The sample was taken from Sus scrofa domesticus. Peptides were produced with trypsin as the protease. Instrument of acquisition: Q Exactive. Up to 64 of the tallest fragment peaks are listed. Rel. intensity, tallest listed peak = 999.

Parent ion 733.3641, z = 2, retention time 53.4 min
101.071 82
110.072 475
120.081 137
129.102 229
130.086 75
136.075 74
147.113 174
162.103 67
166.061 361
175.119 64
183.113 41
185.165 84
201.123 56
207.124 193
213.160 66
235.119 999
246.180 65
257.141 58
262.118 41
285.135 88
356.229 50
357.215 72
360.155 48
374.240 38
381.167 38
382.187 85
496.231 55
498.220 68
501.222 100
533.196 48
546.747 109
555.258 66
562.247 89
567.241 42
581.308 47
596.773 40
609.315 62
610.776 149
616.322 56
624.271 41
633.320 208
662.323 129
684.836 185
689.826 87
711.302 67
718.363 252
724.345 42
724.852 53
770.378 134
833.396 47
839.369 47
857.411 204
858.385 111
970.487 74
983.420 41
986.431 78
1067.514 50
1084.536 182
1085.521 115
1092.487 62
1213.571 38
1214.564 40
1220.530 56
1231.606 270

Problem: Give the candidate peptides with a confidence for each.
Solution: PHFNLSHGSDQVK
Certainty: near certain, 99%
Runners-up: -

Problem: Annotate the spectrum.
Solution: immonium Q 101.071; immonium H 110.072; immonium F 120.081; y1-H2O 129.102; y1-NH3 130.086; y1 147.113; internal LS-H2O 183.113; internal LS 201.123; a2 207.124; b2 235.119; y2 246.180; internal HF-CO 257.141; internal FN 262.118; internal HF 285.135; y3-H2O 356.229; y3-NH3 357.215; y3 374.240; b3 382.187; b4 496.231; b10++ 546.747; b5 609.315; b11++ 610.776; y6 633.320; y12++ 684.836; precursor-NH3++ 724.852; y7 770.378; y8 857.411; y9 970.487; y10-NH3 1067.514; y10 1084.536; b10 1092.487; y11 1231.606

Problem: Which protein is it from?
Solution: Hemoglobin subunit alpha (HBA, P01965), residues 44 to 56; it is shared, with other genes numbering 4.

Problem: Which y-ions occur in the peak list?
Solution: y1, y2, y3, y6, y7, y8, y9, y10, y11 and y12.